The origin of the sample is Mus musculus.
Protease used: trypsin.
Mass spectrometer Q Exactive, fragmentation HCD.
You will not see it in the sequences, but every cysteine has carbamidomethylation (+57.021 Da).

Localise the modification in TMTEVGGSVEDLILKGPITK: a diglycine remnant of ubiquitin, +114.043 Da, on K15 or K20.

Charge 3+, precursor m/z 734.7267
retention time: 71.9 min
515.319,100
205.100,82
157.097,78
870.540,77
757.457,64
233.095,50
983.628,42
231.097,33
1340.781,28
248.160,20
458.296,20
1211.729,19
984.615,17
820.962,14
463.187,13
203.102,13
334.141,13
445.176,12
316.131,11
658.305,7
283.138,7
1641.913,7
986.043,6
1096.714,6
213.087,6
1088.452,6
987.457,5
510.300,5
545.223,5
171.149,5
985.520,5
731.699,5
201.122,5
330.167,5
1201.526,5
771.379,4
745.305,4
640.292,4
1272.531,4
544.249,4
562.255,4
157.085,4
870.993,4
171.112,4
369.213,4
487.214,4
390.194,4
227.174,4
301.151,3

The modification sits at K15, so the peptide is TMTEVGGSVEDLILK(gg)GPITK. The ion evidence from y2 at 248.160, y4 at 458.296 and y5 at 515.319 matches a modified K15 and not a modification on K20.

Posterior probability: 0.99
Peak annotations: 157.097: VG internal, 203.102: TE-CO internal, 205.100: a2, 213.087: TE-H2O internal, 227.174: LI internal, 231.097: TE internal, 233.095: b2, 248.160: y2, 301.151: VGGS internal, 316.131: b3-H2O, 330.167: TEV internal, 334.141: b3, 369.213: GPIT internal, 445.176: b4-H2O, 458.296: y4, 463.187: b4, 510.300: LK(gg)GP internal, 515.319: y5, 544.249: b5-H2O, 562.255: b5, 757.457: y6, 820.962: y15^2, 870.540: y7, 983.628: y8, 1088.452: b11-H2O, 1096.714: y9, 1201.526: b12-H2O, 1211.729: y10, 1340.781: y11